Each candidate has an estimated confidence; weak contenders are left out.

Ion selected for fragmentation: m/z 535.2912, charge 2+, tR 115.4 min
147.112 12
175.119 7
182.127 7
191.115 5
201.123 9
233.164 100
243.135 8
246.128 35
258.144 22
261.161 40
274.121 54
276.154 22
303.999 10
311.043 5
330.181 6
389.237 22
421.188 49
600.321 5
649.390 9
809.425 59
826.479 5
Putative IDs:
* FLC[Carbamidomethyl]IFLEK [0.99]
Mods: carbamidomethylation on C3
Elemental formula: C52H80N10O12S
Mass error: +0.1 ppm
Matched intensity: 88%
Bond coverage: 5 of 7
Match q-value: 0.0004
From protein: DNA-dependent protein kinase catalytic subunit (PRKDC, P78527)
Protein positions: 88-95
Peak labels:
m/z 147.11: y1
m/z 233.16: a2
m/z 243.14: internal LE
m/z 246.13: internal LC[Carbamidomethyl]-28
m/z 258.14: y2-18
m/z 261.16: b2
m/z 274.12: internal LC[Carbamidomethyl]
m/z 276.15: y2
m/z 389.24: y3
m/z 421.19: b3
m/z 649.39: y5
m/z 809.43: y6

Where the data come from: The sample comes from Homo sapiens. Digested with trypsin. Spectra from Q Exactive HF.